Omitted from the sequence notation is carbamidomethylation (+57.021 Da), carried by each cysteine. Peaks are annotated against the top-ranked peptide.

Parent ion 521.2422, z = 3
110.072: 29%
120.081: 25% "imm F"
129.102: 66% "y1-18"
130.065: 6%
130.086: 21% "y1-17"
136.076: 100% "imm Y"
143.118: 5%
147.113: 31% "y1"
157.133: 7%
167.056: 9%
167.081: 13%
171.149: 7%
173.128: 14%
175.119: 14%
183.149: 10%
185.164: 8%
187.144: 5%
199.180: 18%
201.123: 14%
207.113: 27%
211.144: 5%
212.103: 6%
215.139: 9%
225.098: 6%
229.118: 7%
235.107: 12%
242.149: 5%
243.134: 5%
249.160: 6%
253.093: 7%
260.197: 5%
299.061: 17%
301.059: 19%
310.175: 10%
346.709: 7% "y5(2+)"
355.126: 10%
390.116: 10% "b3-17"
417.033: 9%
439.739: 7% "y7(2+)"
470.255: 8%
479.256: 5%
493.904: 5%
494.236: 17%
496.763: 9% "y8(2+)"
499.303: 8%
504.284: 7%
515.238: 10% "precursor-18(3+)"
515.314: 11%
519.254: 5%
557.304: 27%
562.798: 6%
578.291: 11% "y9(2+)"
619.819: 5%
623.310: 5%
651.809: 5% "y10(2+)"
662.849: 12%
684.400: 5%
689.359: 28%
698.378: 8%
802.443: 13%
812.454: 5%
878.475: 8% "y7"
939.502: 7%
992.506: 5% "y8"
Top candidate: QMM(+15.99)YNGELRFEK
Match probability: 95%
Runners-up: nothing close
Modifications: oxidation on M3 | Chemical formula: C67H104N18O21S2 | Monoisotopic mass: 1560.7065 Da | Intensity explained: 38% | Bond coverage: 6 of 11 | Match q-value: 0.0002 | From protein: Inosine-5'-monophosphate dehydrogenase (A0A7M7T9R4)
Another precursor seems to contribute: YASINAHLGIEQSR, charge 3, m/z 520.27; its peaks: y1 175.119, b2 235.107, y4 519.254, y6 689.359, y7 802.443, y8 939.502

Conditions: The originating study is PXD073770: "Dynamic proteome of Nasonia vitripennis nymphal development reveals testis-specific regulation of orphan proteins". The biological material was derived from Nasonia vitripennis. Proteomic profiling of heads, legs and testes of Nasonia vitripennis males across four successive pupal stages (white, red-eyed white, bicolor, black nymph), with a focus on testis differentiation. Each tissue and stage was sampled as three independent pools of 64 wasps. Cleaved with trypsin. For these measurements the instrument was Q Exactive HF.